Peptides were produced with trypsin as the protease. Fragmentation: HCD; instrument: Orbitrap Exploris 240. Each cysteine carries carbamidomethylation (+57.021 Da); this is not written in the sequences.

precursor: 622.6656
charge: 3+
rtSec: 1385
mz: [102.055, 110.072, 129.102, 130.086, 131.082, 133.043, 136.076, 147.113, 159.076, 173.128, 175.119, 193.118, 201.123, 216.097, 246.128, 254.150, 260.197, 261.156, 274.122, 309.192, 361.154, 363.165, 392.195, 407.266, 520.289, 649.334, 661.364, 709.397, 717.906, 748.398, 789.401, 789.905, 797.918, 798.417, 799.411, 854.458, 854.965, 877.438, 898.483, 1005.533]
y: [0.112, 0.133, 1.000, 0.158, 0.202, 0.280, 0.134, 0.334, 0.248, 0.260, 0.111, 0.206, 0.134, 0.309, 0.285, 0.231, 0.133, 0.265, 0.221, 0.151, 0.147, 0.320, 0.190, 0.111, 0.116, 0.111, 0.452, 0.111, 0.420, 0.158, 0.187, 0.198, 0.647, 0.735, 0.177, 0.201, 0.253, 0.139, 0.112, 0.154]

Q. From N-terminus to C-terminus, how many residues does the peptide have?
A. 16 amino acid residues.

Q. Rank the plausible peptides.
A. {"ASLCISTKKEVEKMNK": "high"}

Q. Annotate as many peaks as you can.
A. 102.055 is E immonium; 129.102 is y1-H2O; 130.086 is y1-NH3; 131.082 is y2++; 133.043 is C(cam) immonium; 147.113 is y1; 159.076 is b2; 173.128 is internal-SL-CO; 201.123 is internal-SL; 246.128 is internal-LC-CO; 254.150 is b3-H2O; 261.156 is y2; 274.122 is internal-LC; 361.154 is internal-SLC; 392.195 is y3; 520.289 is y4; 649.334 is y5; 661.364 is y11++; 709.397 is y12-NH3++; 717.906 is y12++; 748.398 is y6; 789.401 is y13-NH3++; 789.905 is y13-NH3++ iso1; 797.918 is y13++; 798.417 is y13++ iso1; 854.458 is y14++; 854.965 is y14++ iso1; 877.438 is y7; 1005.533 is y8

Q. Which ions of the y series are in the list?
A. y1, y2, y3, y4, y5, y6, y7, y8, y11, y12, y13 and y14.